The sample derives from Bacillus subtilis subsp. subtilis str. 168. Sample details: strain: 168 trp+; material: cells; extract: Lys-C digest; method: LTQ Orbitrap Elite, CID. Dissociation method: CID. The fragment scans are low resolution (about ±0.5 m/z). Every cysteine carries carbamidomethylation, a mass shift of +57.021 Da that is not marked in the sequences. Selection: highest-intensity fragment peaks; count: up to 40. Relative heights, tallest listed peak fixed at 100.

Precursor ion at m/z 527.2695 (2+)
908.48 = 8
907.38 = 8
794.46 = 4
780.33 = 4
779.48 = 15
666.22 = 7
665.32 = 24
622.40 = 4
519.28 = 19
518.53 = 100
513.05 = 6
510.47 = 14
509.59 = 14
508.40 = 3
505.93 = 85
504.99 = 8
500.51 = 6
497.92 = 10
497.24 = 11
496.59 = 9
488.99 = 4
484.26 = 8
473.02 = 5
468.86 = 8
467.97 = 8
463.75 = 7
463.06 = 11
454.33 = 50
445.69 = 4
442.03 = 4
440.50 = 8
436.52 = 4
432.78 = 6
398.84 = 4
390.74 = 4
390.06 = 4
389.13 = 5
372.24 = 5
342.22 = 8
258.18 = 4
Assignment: (carb)-AARWHNQK
Reliability: probable, 85%
Close rivals: something else [unlikely, 15%]
Calculated mass: 1052.5264 Da; Error: -1.9 ppm; Cleavages seen: 4 of 7; Neutral mass: 1052.524 Da
Peak labels:
518.53	precursor-H2O²⁺
454.33	b7²⁺
665.32	b5
779.48	b6
342.22	b3
907.38	b7
666.22	b5 M+1
389.13	y3
372.24	y3-NH3
780.33	b6 M+1
258.18	y2-NH3